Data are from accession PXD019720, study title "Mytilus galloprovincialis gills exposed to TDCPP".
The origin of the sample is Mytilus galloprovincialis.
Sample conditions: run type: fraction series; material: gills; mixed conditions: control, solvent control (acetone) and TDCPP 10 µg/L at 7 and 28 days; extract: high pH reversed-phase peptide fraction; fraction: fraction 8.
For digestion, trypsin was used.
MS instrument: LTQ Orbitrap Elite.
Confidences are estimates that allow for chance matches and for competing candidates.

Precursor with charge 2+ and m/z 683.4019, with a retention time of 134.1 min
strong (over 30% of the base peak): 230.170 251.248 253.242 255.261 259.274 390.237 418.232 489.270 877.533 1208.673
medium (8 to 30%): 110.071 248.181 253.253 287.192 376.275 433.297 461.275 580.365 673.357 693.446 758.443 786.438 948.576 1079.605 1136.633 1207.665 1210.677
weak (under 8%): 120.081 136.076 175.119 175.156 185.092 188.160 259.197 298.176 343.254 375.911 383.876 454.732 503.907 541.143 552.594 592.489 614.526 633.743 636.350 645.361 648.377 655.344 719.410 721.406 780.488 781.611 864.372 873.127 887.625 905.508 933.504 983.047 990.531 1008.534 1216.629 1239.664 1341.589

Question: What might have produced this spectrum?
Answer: (+229.16)-GMAPSLFGK(+229.16)
Confidence: 99%

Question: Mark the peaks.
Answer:
120.081 imm. F
230.170 cleaved tag
259.197 a1
287.192 b1
298.176 int PSL
376.275 y1
390.237 a2
418.232 b2
433.297 y2
461.275 a3
489.270 b3
580.365 y3
645.361 a5
655.344 b5-H2O
673.357 b5
693.446 y4
758.443 a6
780.488 y5
786.438 b6
877.533 y6
905.508 a7
933.504 b7
948.576 y7
990.531 b8
1079.605 y8